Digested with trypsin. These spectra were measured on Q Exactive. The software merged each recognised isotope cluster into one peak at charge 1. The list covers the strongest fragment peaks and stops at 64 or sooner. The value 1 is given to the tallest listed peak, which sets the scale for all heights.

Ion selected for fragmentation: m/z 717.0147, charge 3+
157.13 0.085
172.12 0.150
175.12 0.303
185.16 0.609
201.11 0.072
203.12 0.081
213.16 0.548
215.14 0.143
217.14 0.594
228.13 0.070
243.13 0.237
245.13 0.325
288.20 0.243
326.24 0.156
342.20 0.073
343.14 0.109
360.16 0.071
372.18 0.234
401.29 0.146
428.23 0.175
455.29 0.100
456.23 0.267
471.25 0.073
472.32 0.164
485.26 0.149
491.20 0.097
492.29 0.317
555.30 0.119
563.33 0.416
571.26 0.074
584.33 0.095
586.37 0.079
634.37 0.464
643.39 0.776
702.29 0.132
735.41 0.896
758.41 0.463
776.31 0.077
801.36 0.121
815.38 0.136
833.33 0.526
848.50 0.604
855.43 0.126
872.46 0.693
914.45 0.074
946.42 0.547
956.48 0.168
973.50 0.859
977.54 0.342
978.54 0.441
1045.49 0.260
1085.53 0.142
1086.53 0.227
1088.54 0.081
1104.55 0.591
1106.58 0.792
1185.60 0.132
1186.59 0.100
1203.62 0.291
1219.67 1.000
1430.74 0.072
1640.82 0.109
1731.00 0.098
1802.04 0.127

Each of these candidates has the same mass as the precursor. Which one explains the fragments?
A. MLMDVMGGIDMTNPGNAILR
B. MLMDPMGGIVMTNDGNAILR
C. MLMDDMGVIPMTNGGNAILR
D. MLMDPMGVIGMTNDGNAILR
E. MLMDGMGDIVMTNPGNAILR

B, which is MLMDPMGGIVMTNDGNAILR. Matched fragment ions of the b and y series: 8 for A, 18 for B, 8 for C, 15 for D and 8 for E.

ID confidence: very strong
Peak assignments: 973.50 is y9, 643.39 is y6, 872.46 is y8, 185.16 is internal IV-CO, 217.14 is a2, 1104.55 is y10, 213.16 is internal IV, 946.42 is b9, 833.33 is b8, 758.41 is y7, 245.13 is b2, 175.12 is y1, 1203.62 is y11, 456.23 is internal PMGGI, 1045.49 is b10, 288.20 is y2, 1086.53 is y10-H2O, 956.48 is y9-NH3, 472.32 is y4, 401.29 is y3, 1185.60 is y11-H2O, 855.43 is y8-NH3, 555.30 is internal PMGGIV, 1640.82 is y16-H2O, 343.14 is internal PMGG, 1186.59 is y11-NH3, 491.20 is b4, 586.37 is y5, 776.31 is b7, 1430.74 is y14, 360.16 is internal LMD, 228.13 is internal GGI